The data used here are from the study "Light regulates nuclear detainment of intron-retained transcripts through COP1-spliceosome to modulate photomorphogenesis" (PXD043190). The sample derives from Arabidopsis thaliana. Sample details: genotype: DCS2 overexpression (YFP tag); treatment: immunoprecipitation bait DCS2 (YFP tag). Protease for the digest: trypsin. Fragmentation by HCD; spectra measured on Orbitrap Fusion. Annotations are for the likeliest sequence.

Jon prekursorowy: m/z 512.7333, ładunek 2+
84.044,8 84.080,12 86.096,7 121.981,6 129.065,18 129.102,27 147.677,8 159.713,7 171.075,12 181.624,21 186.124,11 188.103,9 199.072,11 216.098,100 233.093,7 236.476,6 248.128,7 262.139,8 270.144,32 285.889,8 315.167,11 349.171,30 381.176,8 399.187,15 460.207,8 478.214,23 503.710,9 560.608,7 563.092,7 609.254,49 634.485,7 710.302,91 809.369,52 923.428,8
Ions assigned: y2+ +DK (262.14), y3+ +S (349.17), y4+ +E (478.21), y5+ +M (609.25), y6+ +T (710.30), y7+ +V (809.37), b2+ +TN (216.10), b3+ +V (315.17), y1-H2O+ (129.10), y4-H2O+ (460.21), b2-NH3+ (199.07), b4-NH3+ (399.19), a2+ (188.10), internal-TM (233.09), immonium E-H2O (84.04), immonium K-NH3 (84.08)
Interpretation: TNVTMESDK
Reliability: 0.99
Elemental formula: C40H69N11O18S; Mass error: -2.2 ppm; Bond coverage: 6 of 8; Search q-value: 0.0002